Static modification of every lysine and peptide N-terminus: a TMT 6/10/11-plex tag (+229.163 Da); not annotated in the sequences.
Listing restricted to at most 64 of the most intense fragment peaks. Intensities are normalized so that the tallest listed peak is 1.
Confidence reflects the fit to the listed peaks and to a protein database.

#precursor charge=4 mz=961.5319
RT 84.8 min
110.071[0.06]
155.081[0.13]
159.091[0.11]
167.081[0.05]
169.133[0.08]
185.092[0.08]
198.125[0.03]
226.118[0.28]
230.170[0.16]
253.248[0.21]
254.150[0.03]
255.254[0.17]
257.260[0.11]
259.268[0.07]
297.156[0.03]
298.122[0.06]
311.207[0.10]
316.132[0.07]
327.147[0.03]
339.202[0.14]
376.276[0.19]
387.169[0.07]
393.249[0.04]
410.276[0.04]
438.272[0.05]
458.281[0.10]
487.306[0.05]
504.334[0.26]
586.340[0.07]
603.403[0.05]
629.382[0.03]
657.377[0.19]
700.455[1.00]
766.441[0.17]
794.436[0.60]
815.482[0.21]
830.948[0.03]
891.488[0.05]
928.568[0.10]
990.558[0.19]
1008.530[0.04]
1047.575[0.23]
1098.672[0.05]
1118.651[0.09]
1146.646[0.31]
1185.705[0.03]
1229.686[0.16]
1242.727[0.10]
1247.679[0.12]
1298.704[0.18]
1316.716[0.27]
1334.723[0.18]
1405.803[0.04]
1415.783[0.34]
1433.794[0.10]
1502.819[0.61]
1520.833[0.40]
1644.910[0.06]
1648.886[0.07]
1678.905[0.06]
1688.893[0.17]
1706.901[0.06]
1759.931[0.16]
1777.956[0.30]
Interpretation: IDQAHPVGVTSVSWAPSMAPGALVGSGLLDPVQK
Conf.: very strong
Not ruled out: none in contention
Molecular formula: C167[13C]8H282N42[15N]2O50S | Calculated mass: 3842.0806 Da | Explained intensity: 88% | Bonds covered: 23 of 33 | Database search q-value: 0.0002 | Neutral mass: 3842.098 Da
Peak annotations: 376.276 is y1; 504.334 is y2; 603.403 is y3; 700.455 is y4; 815.482 is y5; 928.568 is y6; 1098.672 is y8; 1185.705 is y9; 1242.727 is y10; 1298.704 is y24++; 458.281 is b2; 586.340 is b3; 657.377 is b4; 794.436 is b5; 891.488 is b6; 990.558 is b7; 1047.575 is b8; 1146.646 is b9; 1334.723 is b11; 1433.794 is b12; 1520.833 is b13; 1706.901 is b14; 1777.956 is b15; 487.306 is y2-NH3; 1229.686 is b10-H2O; 1316.716 is b11-H2O; 1415.783 is b12-H2O; 1502.819 is b13-H2O; 1688.893 is b14-H2O; 1759.931 is b15-H2O; 629.382 is a4; 766.441 is a5; 1118.651 is a9; 1405.803 is a12; 1678.905 is a14; 155.081 is internal PG; 167.081 is internal PS-H2O; 185.092 is internal PS; 226.118 is internal APG; 254.150 is internal PVG; 297.156 is internal APGA; 298.122 is internal PSM-H2O; 316.132 is internal PSM; 339.202 is internal PGAL; 387.169 is internal APSM; 438.272 is internal PGALV; 110.071 is imm. H; 159.091 is imm. W; 230.170 is whole tag

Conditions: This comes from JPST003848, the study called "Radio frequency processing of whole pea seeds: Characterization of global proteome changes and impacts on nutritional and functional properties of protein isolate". Sample origin: Lathyrus oleraceus subsp. oleraceus. Recorded for this sample: material: seed protein isolate. The protease used was trypsin. The peptides were measured on Q Exactive.